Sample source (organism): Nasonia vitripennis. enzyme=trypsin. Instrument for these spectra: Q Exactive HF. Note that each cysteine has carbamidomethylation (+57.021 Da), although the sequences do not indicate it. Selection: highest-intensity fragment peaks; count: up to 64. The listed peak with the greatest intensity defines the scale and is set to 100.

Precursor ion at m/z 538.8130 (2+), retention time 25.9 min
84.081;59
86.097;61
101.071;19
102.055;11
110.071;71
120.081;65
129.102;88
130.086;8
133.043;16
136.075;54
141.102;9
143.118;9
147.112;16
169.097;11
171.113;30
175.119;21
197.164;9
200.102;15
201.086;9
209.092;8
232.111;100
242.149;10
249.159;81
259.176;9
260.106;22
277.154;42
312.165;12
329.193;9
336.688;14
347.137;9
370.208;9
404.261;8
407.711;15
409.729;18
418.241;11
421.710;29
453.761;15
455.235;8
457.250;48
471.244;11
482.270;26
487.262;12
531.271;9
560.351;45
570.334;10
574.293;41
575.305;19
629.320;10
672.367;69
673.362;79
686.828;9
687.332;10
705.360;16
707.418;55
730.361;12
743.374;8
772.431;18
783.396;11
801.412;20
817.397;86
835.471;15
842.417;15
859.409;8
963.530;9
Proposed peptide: LGAQFGVTRK
Confidence: firm, 99%
Other possibilities: none
Formula: C48H81N15O13
Error: -2.2 ppm
Precursor neutral mass: 1075.611 Da
Order not shown by the fragments: T8-R9
Ions assigned:
84.081;59 imm K-17
86.097;61 imm L/I
101.071;19 imm Q
102.055;11 ?
110.071;71 ?
120.081;65 imm F
129.102;88 y1-18
130.086;8 y1-17
133.043;16 ?
136.075;54 ?
141.102;9 ?
143.118;9 a2
147.112;16 y1
169.097;11 ?
171.113;30 b2
175.119;21 ?
197.164;9 ?
200.102;15 ?
201.086;9 ?
209.092;8 ?
232.111;100 ?
242.149;10 b3
249.159;81 ?
259.176;9 ?
260.106;22 ?
277.154;42 ?
312.165;12 ?
329.193;9 ?
336.688;14 ?
347.137;9 ?
370.208;9 b4
404.261;8 y3
407.711;15 ?
409.729;18 y7-17(2+)
418.241;11 y7(2+)
421.710;29 ?
453.761;15 y8(2+)
455.235;8 ?
457.250;48 b9-17(2+)
471.244;11 ?
482.270;26 y9(2+)
487.262;12 ?
531.271;9 ?
560.351;45 y5
570.334;10 ?
574.293;41 b6
575.305;19 ?
629.320;10 ?
672.367;69 ?
673.362;79 b7
686.828;9 ?
687.332;10 ?
705.360;16 ?
707.418;55 y6
730.361;12 ?
743.374;8 ?
772.431;18 ?
783.396;11 ?
801.412;20 ?
817.397;86 ?
835.471;15 y7
842.417;15 ?
859.409;8 ?
963.530;9 y9